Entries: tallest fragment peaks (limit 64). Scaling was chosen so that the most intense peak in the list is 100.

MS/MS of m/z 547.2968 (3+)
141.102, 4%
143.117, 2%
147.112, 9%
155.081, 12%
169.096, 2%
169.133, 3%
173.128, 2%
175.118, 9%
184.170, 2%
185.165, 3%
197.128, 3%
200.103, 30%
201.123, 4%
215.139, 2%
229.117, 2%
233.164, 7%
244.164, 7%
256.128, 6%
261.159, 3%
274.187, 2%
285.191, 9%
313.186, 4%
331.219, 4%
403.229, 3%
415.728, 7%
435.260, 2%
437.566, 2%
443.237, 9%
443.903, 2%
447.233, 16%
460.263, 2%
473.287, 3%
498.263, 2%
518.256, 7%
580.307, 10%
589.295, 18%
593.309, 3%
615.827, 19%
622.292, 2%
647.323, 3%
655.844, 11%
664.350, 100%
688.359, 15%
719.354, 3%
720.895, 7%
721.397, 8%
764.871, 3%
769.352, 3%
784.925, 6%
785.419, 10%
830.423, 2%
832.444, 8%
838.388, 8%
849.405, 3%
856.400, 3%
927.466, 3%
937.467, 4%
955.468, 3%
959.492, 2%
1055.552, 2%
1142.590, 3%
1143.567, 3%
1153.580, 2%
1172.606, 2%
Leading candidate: AGALPASLEQLEERR [secure]
Mods: none; Elemental formula: C69H118N22O24; Calculated mass: 1638.8689 Da; Precursor mass error: -0.2 ppm; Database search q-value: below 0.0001; Protein: Protein translocase subunit SecD (secD, A0A150WDA3); Location: 376-390; Organism: Bdellovibrio bacteriovorus; Order taken from the database: G2-A3, S7-L8, Q10-E12
Matched peaks: 141.10 = internal PA-CO | 169.10 = internal PA | 173.13 = internal SL-CO | 175.12 = y1 | 200.10 = b3 | 201.12 = internal SL | 256.13 = internal PAS | 285.19 = a4 | 313.19 = b4 | 331.22 = y2 | 415.73 = y6 2+ | 443.24 = y3-NH3 | 460.26 = y3 | 580.31 = y9 2+ | 615.83 = y10 2+ | 655.84 = y11-NH3 2+ | 664.35 = y11 2+ | 720.90 = y12 2+ | 721.40 = y12 2+ M+1 | 784.93 = y14 2+ | 959.49 = y7 | 1055.55 = y8-NH3 | 1142.59 = y9-NH3
Probable co-eluting peptide: AGEHGLGFSVVADEVR, 3+, precursor 548.28. Ions: 274.19 = y2 | 403.23 = y3 | 518.26 = y4 | 589.30 = y5 | 622.29 = b7 | 688.36 = y6 | 856.40 = b9 | 955.47 = b10

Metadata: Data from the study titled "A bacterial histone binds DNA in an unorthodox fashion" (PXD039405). Conditions of this sample: organism: Bdellovibrio bacteriovorus; material: cells; extract: whole cell extract; method: Q Exactive, HCD, 120 min gradient. The protease used was trypsin. The technique used to fragment the peptides was HCD.